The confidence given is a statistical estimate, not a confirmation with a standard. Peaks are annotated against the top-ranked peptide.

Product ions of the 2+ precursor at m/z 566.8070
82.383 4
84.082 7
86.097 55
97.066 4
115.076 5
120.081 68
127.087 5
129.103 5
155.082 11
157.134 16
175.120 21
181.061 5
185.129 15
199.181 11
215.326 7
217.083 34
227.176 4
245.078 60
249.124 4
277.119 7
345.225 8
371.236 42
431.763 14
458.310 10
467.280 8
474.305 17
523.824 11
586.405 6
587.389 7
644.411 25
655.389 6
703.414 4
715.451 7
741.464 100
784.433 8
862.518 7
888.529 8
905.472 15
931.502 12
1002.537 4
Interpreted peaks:
y_1 +R	175.120
y_4 +SVL	474.305
y_5 +I	587.389
y_6 +G	644.411
y_7 +P	741.464
y_7^2	371.236
y_8 +F	888.529
b_2 +DE	245.078
a_2	217.083
PG-CO internal	127.087
PG internal	155.082
EF-CO internal	249.124
EF internal	277.119
Imm-L/I	86.097
Imm-F	120.081
Top hit: DEFPGISVLR
Estimated confidence: firm, 99%
Alternative assignments: -
Modified residues: none
Precursor error: +6.2 ppm
Matched intensity: 70%
Bond coverage: 6 of 9
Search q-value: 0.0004
Neutral mass: 1131.599 Da
Residues whose order the peaks leave open: D1-E2, S7-L9

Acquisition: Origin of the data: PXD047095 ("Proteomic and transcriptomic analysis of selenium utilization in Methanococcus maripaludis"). Taxonomy: Methanococcus maripaludis. Sample details: strain: JJ (DSM 2067); genome: CP026606; material: cells; medium: McSe medium. Digest: trypsin. Tandem mass spectra were obtained on Q Exactive by means of HCD fragmentation.